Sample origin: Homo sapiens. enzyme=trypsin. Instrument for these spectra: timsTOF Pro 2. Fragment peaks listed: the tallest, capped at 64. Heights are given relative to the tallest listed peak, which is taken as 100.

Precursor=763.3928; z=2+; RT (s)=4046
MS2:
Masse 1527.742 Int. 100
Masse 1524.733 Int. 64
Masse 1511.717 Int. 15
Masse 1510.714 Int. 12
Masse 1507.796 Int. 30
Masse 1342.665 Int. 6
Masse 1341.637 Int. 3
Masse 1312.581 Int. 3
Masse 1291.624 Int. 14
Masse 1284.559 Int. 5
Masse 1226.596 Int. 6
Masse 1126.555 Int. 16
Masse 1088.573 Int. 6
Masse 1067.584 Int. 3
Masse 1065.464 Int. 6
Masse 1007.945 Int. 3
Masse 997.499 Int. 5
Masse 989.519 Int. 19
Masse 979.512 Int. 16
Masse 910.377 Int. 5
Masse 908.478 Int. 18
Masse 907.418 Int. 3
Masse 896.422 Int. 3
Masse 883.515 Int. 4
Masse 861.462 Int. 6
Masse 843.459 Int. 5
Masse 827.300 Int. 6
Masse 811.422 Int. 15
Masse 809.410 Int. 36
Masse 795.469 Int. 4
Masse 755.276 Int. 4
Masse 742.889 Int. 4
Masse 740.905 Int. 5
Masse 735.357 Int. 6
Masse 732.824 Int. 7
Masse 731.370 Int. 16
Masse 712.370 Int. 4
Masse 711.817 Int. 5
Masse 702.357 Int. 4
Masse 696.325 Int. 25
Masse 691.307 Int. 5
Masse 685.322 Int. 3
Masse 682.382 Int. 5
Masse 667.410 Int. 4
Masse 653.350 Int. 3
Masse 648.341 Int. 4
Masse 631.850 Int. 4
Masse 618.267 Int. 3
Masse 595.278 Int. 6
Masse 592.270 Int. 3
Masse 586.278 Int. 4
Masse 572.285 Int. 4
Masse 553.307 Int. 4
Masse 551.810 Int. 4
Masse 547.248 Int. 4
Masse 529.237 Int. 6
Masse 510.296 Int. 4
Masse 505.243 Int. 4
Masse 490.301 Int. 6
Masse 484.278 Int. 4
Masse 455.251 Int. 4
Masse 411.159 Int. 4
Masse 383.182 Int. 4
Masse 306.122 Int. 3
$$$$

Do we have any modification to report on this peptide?
Yes, oxidation on M5.

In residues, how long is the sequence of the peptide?
The peptide is 14 residues long.

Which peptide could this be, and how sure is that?
LATNM[+15.9949]AVITDFSAR
Est. probability: 99%

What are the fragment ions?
{"595.278": "y5", "696.325": "y6", "809.410": "y7", "908.478": "y8", "979.512": "y9", "1126.555": "y10", "1341.637": "y12", "547.248": "b5", "529.237": "b5-H2O"}

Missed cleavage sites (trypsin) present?
No missed sites.

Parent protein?
Vacuolar protein sorting-associated protein 51 homolog (VPS51, Q9UID3), residues 139 to 152.